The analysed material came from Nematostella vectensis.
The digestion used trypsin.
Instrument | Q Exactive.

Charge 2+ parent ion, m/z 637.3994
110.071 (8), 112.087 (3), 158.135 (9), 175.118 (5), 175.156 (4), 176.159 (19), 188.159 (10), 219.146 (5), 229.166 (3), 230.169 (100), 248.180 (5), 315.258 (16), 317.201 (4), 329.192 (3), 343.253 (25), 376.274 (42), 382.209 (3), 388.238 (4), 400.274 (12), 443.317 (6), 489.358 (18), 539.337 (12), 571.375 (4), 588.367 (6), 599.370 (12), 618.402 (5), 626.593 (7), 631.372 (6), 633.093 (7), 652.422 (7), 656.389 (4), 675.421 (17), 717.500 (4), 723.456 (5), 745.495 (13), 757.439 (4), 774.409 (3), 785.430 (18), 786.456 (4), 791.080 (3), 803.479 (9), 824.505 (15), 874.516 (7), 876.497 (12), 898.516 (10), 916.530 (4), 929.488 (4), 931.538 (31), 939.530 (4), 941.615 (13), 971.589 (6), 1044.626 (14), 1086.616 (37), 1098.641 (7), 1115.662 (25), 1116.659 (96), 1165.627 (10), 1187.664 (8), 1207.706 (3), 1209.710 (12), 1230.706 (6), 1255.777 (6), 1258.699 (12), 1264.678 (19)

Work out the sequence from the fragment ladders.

From precursor m/z 637.3994 and charge 2+, the neutral mass comes to 1272.784 Da.

y series from the C-terminal end, starting value H2O + H+ (19.018):
y1 376.274: +357.256 = K(+229.16)
y2 489.358: +113.084 = L/I
y3 618.402: +129.044 = E
y4 675.421: +57.019 = G
y5 803.479: +128.058 = Q
y6 874.516: +71.037 = A
y7 931.538: +57.022 = G
Between the last y ion and the whole peptide (MH+): 342.25 = L/I with the terminal +229.16

b series, N-terminal residue first, counted from a proton (1.007):
b1 343.253: +342.246 = L/I with the terminal +229.16
b2 400.274: +57.021 = G
b4 599.370: +199.096 = maybe A + Q; order not shown
b5 656.389: +57.019 = G
b6 785.430: +129.041 = E
b7 898.516: +113.086 = L/I
From the end of the b ladder to the whole peptide (MH+, less water): 357.26 = K(+229.16)

The sequence assigned to this spectrum is (tmt)-LGAQGEIK(tmt), and its computed mass is 1272.781 Da. The masses do not tell L from I, so that choice is not read from the ladders.

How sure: confident
Fragment annotation: 230.169 -> tag ion, 315.258 -> a1, 343.253 -> b1, 376.274 -> y1, 400.274 -> b2, 443.317 -> a3, 489.358 -> y2, 571.375 -> a4, 599.370 -> b4, 618.402 -> y3, 656.389 -> b5, 675.421 -> y4, 757.439 -> a6, 785.430 -> b6, 786.456 -> y5-NH3, 803.479 -> y5, 874.516 -> y6, 898.516 -> b7, 931.538 -> y7